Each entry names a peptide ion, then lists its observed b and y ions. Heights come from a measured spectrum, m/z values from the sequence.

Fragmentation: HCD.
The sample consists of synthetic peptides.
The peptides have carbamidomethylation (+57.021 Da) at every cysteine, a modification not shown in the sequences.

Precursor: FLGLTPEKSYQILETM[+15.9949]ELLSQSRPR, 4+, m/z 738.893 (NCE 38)
(175.119, 31) [y1] (261.160, 100) [b2] (272.172, 53) [y2] (318.181, 91) [b3] (322.185, 7) [y5 2+]
(365.701, 9) [y6 2+] (422.243, 13) [y7 2+] (428.273, 6) [y3] (431.265, 5) [b4] (478.785, 20) [y8 2+]
(515.305, 10) [y4] (532.313, 10) [b5] (543.307, 17) [y9 2+] (616.824, 10) [y10 2+] (643.363, 7) [y5]
(667.348, 19) [y11 2+] (730.395, 32) [y6] (731.870, 12) [y12 2+] (732.388, 19) [y18 3+] (788.412, 25) [y13 2+]
(807.753, 12) [y20 3+] (843.480, 15) [y7] (844.954, 14) [y14 2+] (894.467, 6) [b23 3+] (956.564, 11) [y8]
(990.515, 14) [y16 2+] (1034.031, 36) [y17 2+] (1085.606, 5) [y9] (1098.078, 18) [y18 2+] (1136.599, 7) [b10]
(1155.600, 7) [b20 2+] (1162.599, 8) [y19 2+] (1211.126, 11) [y20 2+] (1232.642, 6) [y10]

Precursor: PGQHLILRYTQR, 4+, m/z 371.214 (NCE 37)
(155.081, 8) [b2] (175.119, 63) [y1] (210.603, 8) [b4 2+] (267.145, 3) [b5 2+] (283.140, 33) [b3]
(303.178, 11) [y2] (323.687, 1) [b6 2+] (362.198, 12) [y5 2+] (400.572, 12) [y9 3+] (404.225, 21) [y3]
(418.741, 46) [y6 2+] (420.199, 26) [b4] (475.283, 100) [y7 2+] (531.825, 98) [y8 2+] (533.283, 6) [b5]
(567.289, 49) [y4] (590.335, 1) [b10 2+] (600.354, 32) [y9 2+] (836.474, 2) [y6] (949.558, 1) [y7]

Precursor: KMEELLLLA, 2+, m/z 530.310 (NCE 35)
(203.139, 63) [y2] (260.143, 2) [b2] (316.160, 1) [b5 2+] (316.223, 2) [y3] (372.702, 2) [b6 2+]
(389.185, 5) [b3] (429.244, 1) [b7 2+] (518.228, 6) [b4] (631.312, 35) [b5] (744.396, 100) [b6]
(857.480, 94) [b7] (970.564, 3) [b8]

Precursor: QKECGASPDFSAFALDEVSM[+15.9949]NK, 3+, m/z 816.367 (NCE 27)
(147.113, 6) [y1] (257.161, 2) [b2] (261.156, 16) [y2] (386.203, 4) [b3] (408.191, 17) [y3]
(476.226, 8) [y8 2+] (487.206, 3) [b9 2+] (495.223, 63) [y4] (511.745, 4) [y9 2+] (546.234, 10) [b4]
(560.740, 10) [b10 2+] (585.279, 10) [y10 2+] (594.292, 28) [y5] (603.255, 4) [b5] (604.256, 18) [b11 2+]
(639.775, 26) [b12 2+] (674.293, 11) [b6] (713.309, 17) [b13 2+] (723.334, 29) [y6] (748.827, 19) [b14 2+]
(761.325, 20) [b7] (805.369, 6) [b15 2+] (838.361, 100) [y7] (843.888, 7) [y15 2+] (862.883, 8) [b16 2+]
(927.404, 5) [b17 2+] (951.433, 81) [y18 2+] (951.445, 81) [y8] (973.404, 9) [b9] (1022.482, 66) [y9]
(1120.473, 6) [b10] (1169.551, 42) [y10] (1207.505, 5) [b11] (1240.588, 14) [y11] (1278.542, 17) [b12]
(1327.620, 10) [y12] (1425.610, 4) [b13] (1496.647, 4) [b14]

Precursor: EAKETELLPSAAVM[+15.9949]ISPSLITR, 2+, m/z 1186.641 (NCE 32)
(175.119, 5) [y1] (276.167, 3) [y2] (329.182, 7) [b3] (389.251, 2) [y3] (458.225, 15) [b4]
(559.272, 7) [b5] (686.420, 17) [y6] (688.315, 10) [b6] (773.452, 17) [y7] (801.399, 17) [b7]
(914.483, 24) [b8] (1033.571, 6) [y9] (1132.639, 4) [y10] (1169.605, 2) [b11] (1203.677, 7) [y11]
(1339.710, 2) [b13] (1361.746, 5) [y13] (1458.798, 100) [y14] (1571.883, 17) [y15] (1684.967, 7) [y16]
(1814.009, 2) [y17] (1915.057, 2) [y18]

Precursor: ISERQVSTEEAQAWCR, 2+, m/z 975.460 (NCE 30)
(175.119, 56) [y1] (201.123, 5) [b2] (335.150, 14) [y2] (486.267, 41) [b4] (521.229, 13) [y3]
(580.283, 10) [b10 2+] (592.266, 14) [y4] (614.326, 10) [b5] (615.802, 5) [b11 2+] (679.831, 6) [b12 2+]
(713.394, 12) [b6] (715.350, 13) [b13 2+] (720.325, 8) [y5] (791.362, 52) [y6] (800.426, 8) [b7]
(810.881, 100) [y13 2+] (875.402, 13) [y14 2+] (918.918, 11) [y15 2+] (920.404, 38) [y7] (1030.516, 28) [b9]
(1049.447, 10) [y8] (1150.495, 20) [y9] (1159.559, 33) [b10] (1230.596, 12) [b11] (1237.527, 52) [y10]
(1336.595, 26) [y11] (1358.655, 18) [b12] (1429.692, 25) [b13] (1464.654, 26) [y12]

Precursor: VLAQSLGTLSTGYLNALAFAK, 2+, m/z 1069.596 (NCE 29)
(147.113, 6) [y1] (213.160, 37) [b2] (218.150, 14) [y2] (284.197, 17) [b3] (365.218, 27) [y3]
(412.255, 18) [b4] (436.255, 39) [y4] (499.287, 20) [b5] (549.340, 19) [y5] (612.372, 18) [b6]
(620.377, 12) [y6] (669.393, 7) [b7] (734.420, 24) [y7] (735.404, 6) [y14 2+] (770.441, 10) [b8]
(847.504, 21) [y8] (863.972, 3) [y17 2+] (883.525, 10) [b9] (928.002, 6) [y18 2+] (963.520, 4) [y19 2+]
(970.557, 4) [b10] (1010.567, 11) [y9] (1067.588, 44) [y10] (1128.626, 1) [b12] (1168.636, 40) [y11]
(1255.668, 100) [y12] (1291.689, 2) [b13] (1368.752, 38) [y13] (1469.800, 26) [y14] (1526.821, 85) [y15]
(1589.853, 2) [b16] (1639.905, 20) [y16] (1726.937, 21) [y17] (1854.996, 1) [y18] (1926.033, 2) [y19]

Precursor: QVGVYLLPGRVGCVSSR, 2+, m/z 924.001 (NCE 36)
(175.119, 100) [y1] (228.134, 59) [b2] (262.151, 5) [y2] (285.156, 79) [b3] (349.183, 8) [y3]
(384.224, 52) [b4] (448.251, 8) [y4] (537.777, 51) [y10 2+] (547.287, 27) [b5] (594.319, 19) [y11 2+]
(608.282, 5) [y5] (650.861, 8) [y12 2+] (660.372, 15) [b6] (665.304, 29) [y6] (732.393, 9) [y13 2+]
(764.372, 34) [y7] (773.456, 7) [b7] (810.438, 32) [y15 2+] (859.972, 17) [y16 2+] (1074.547, 39) [y10]
(1463.779, 15) [y13]

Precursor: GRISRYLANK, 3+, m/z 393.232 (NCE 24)
(147.113, 13) [y1] (214.130, 1) [b2] (261.156, 2) [y2] (285.677, 6) [b5 2+] (304.674, 1) [y5 2+]
(327.214, 1) [b3] (332.193, 3) [y3] (367.209, 3) [b6 2+] (414.246, 1) [b4] (423.751, 17) [b7 2+]
(426.240, 2) [y7 2+] (445.277, 18) [y4] (459.269, 42) [b8 2+] (482.782, 7) [y8 2+] (516.291, 100) [b9 2+]
(608.340, 3) [y5]

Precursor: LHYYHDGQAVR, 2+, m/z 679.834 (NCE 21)
(175.119, 8) [y1] (251.150, 74) [b2] (414.214, 35) [b3] (530.305, 19) [y5] (554.762, 23) [y9 2+]
(577.277, 16) [b4] (623.292, 50) [y10 2+] (645.331, 14) [y6] (714.336, 9) [b5] (782.390, 29) [y7]
(829.363, 13) [b6] (945.454, 41) [y8] (1108.517, 100) [y9] (1184.548, 8) [b10]